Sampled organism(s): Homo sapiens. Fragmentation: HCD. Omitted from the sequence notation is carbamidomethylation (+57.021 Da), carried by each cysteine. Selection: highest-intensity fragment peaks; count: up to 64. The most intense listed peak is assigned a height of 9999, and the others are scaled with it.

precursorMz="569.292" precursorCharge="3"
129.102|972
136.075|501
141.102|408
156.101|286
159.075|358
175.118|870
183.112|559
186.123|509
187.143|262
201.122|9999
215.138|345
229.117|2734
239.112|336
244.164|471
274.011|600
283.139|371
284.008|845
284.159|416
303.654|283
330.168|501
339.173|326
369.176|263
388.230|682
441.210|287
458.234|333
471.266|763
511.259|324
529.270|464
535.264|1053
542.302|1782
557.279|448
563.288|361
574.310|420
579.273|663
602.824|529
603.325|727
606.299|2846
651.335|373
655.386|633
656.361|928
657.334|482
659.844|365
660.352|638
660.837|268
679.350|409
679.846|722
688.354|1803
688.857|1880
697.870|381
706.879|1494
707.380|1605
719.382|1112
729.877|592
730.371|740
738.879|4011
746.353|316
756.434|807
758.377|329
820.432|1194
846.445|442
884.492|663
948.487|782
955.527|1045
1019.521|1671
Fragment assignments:
175.118,y1
388.230,y3
535.264,y4
606.299,y5
303.654,y5^2
719.382,y6
820.432,y7
948.487,y8
1019.521,y9
471.266,y4-CH4SO
542.302,y5-CH4SO
655.386,y6-CH4SO
756.434,y7-CH4SO
884.492,y8-CH4SO
955.527,y9-CH4SO
730.371,y13-H2O^2
563.288,p-H2O^3
Suggested sequence: MPQSSRAQTLAM[+15.9949]NVR - 90%
Modified residues: oxidation on M12
Calculated monoisotopic mass: 1704.8400 Da
Share of listed intensity explained: 29%
Bond coverage: 8 of 14
Protein's organism: Homo sapiens
Order not fixed by the main ion series: M1-R6, N13-V14